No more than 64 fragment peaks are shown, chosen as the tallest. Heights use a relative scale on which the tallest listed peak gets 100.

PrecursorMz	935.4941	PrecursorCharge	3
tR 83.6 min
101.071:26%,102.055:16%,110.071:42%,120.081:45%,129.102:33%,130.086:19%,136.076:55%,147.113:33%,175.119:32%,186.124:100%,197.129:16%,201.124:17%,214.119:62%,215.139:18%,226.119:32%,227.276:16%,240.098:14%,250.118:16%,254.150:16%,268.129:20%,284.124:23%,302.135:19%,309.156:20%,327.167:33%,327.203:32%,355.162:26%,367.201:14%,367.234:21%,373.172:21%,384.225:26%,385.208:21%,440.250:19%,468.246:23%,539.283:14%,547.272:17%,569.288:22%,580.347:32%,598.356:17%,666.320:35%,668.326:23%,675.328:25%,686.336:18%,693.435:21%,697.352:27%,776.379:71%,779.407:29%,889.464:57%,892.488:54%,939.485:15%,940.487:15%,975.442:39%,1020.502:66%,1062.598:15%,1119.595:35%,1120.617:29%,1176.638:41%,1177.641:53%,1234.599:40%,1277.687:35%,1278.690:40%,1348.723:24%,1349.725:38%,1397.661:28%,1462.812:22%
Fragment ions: {"147.113": "y1", "547.272": "y5", "675.328": "y6", "776.379": "y7", "889.464": "y8", "1020.502": "y9", "1234.599": "y11", "1397.661": "y12", "214.119": "b2", "327.203": "b3", "384.225": "b4", "598.356": "b6", "129.102": "y1-H2O", "130.086": "y1-NH3", "367.201": "b4-NH3", "580.347": "b6-H2O", "693.435": "b7-H2O", "186.124": "a2", "309.156": "internal PQT-H2O", "327.167": "internal PQT", "440.250": "internal TLPQ", "697.352": "internal PQTLEQ", "101.071": "imm. Q", "102.055": "imm. E", "136.076": "imm. Y"}
Candidate: NVLGLTLPQTLEQYDVMLTQDDAVK (0.90)
Modifications: none; Calculated monoisotopic mass: 2803.4314 Da; Bond coverage: 12 of 24

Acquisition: The proteins underwent trypsin digestion. The experiment used HCD for fragmentation.